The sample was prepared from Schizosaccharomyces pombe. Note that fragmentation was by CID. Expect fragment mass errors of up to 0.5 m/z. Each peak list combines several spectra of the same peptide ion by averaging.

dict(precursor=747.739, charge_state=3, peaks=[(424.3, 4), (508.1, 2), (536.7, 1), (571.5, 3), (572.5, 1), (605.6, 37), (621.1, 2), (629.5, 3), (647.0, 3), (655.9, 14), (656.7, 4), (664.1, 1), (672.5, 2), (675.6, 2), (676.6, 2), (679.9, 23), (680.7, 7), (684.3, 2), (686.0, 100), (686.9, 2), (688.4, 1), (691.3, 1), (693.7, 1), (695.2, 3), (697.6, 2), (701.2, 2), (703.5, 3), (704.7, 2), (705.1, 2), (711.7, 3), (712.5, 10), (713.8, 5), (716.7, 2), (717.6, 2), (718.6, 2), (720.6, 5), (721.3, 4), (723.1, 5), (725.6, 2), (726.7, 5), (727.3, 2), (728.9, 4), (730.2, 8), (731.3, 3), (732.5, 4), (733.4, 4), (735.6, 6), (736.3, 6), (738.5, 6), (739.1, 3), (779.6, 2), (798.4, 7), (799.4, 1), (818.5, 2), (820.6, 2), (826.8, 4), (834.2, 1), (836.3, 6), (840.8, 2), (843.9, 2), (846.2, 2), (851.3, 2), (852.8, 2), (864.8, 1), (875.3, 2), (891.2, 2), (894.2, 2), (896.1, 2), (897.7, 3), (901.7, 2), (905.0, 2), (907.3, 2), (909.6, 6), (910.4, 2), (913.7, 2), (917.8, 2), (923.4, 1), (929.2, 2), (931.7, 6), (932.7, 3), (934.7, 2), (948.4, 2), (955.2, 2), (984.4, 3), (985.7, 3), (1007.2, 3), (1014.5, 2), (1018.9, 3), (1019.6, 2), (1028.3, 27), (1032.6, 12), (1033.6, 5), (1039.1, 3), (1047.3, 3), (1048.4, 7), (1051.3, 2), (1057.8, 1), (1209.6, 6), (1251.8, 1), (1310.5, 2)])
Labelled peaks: 424.3 is y4+ | 605.6 is y11++ | 629.5 is b13++ | 655.9 is y12++ | 679.9 is y20-H2O+++ | 684.3 is y6+ | 686.0 is y20+++ | 712.5 is y13++ | 798.4 is y7+ | 799.4 is y7+ iso1 | 909.6 is b18++ | 1028.3 is y20++ | 1032.6 is b11+ | 1033.6 is b11+ iso1 | 1209.6 is y11+
Likeliest peptide: SVPVAGHLGLTPQSVNIFGGYK, probability 99%
Mods: none
Calculated monoisotopic mass: 2240.1954 Da
Share of listed intensity explained: 52%
Bond coverage: 8 of 21
Protein match: Probable 3-methyl-2-oxobutanoate hydroxymethyltransferase (SPAC5H10.09c, Q09672)
Protein positions: 133-154